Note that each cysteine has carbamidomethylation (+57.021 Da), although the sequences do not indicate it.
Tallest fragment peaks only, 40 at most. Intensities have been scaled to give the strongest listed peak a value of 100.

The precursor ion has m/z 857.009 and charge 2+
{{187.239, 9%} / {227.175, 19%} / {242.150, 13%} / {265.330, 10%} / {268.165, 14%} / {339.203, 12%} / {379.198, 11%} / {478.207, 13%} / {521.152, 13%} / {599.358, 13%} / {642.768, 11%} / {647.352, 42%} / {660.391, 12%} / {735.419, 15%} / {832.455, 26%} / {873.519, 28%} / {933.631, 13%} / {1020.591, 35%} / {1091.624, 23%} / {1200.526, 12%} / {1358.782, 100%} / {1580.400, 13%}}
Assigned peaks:
ion	m/z
y5	647.352
y7	873.519
y8	1020.591
y9	1091.624
y12	1358.782
b2	227.175
internal LQ	242.150
internal PGL	268.165
internal LQP	339.203
internal PGLAFL	599.358
Assignment: ILQPGLAFLIPFIDR
Match confidence: 0.90
Modifications: none; Calculated monoisotopic mass: 1712.0025 Da; Explained intensity: 66%; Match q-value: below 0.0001; From protein: Prohibitin-like protein (CTHT_0041710, G0SAB8); Location: 110-124; Organism: Chaetomium thermophilum

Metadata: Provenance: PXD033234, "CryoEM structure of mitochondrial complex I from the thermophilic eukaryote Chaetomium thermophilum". Sample species: Thermochaetoides thermophila. Sample details: material: purified mitochondrial complex I. The digesting enzyme was trypsin. The peptide ions were fragmented by HCD; the mass spectrometer was Orbitrap Fusion Lumos.